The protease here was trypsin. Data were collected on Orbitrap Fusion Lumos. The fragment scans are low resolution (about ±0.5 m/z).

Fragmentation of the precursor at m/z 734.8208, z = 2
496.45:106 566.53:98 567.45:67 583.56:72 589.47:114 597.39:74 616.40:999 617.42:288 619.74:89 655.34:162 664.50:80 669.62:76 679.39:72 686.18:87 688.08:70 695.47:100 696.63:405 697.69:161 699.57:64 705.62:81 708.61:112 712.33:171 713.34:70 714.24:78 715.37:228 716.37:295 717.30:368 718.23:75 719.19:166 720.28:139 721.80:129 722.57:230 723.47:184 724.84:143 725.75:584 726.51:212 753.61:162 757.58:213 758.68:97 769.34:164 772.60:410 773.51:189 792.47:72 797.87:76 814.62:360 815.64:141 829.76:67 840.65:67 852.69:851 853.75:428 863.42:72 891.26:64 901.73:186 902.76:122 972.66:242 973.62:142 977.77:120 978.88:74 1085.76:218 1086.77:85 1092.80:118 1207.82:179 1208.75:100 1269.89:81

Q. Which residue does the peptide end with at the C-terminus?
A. Arginine (R).

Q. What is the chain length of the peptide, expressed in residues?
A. 13 residues in total.

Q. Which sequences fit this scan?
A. NFDDYGPAGEDLR - 99%

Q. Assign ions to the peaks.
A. y5 at 589.47, b5 at 655.34, b6-NH3 at 695.47, b6 at 712.33, b6 M+1 at 713.34, p-H2O++ at 725.75, y7 at 757.58, y7 M+1 at 758.68, b7-NH3 at 792.47, y8 at 814.62, y8 M+1 at 815.64, b8-NH3 at 863.42, y9 at 977.77, y9 M+1 at 978.88, y10 at 1092.80, y11 at 1207.82, y11 M+1 at 1208.75

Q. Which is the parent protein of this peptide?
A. Uncharacterized protein (SELMODRAFT_69689, D8R9J7), residues 23 to 35.

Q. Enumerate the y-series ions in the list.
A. y5, y7, y8, y9, y10 and y11.